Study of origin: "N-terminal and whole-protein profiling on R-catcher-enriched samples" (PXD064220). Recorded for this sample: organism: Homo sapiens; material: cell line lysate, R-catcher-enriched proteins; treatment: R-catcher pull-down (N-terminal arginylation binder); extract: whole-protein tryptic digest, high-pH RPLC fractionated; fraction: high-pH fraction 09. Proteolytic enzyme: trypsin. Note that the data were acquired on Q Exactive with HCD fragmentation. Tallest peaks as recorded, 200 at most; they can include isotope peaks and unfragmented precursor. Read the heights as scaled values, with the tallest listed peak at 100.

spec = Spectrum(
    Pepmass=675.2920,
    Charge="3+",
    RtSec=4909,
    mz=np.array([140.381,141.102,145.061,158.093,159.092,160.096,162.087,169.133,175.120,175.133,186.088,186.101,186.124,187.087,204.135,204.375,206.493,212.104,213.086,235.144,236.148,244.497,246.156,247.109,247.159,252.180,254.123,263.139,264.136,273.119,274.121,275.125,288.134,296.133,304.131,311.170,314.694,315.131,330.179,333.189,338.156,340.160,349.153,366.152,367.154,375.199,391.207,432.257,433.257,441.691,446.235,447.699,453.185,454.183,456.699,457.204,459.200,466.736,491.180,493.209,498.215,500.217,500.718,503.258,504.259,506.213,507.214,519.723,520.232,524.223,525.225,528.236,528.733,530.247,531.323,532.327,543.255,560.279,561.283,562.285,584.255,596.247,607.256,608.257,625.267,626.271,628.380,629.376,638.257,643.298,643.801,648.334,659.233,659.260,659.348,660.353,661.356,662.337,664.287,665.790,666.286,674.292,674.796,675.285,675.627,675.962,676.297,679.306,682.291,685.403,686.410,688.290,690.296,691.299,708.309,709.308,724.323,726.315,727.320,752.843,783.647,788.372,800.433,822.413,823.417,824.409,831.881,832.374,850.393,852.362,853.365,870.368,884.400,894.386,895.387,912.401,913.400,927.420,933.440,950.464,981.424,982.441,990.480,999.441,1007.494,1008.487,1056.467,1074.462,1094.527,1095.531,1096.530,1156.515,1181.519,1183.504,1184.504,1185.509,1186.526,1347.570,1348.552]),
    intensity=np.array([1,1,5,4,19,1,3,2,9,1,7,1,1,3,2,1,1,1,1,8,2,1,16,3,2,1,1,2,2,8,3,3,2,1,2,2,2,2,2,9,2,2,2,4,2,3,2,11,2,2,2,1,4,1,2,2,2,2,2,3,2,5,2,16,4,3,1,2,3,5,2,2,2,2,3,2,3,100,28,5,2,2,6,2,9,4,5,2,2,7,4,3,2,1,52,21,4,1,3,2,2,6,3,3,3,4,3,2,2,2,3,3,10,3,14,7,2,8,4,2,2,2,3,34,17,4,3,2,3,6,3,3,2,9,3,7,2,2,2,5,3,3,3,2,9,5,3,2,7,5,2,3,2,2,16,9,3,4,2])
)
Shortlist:
1. GGSSFGGGSGFSGGGFGGGGFGGGR (45%)
Measured neutral mass: 2022.854 Da
Labelled peaks:
y1-NH3 158.093
y1 175.120
b6 493.209
y13^2+ 520.232
b8 607.256
b8 isotope 608.257
y16^2+ 665.790
y16^2+ isotope 666.286
y12 982.441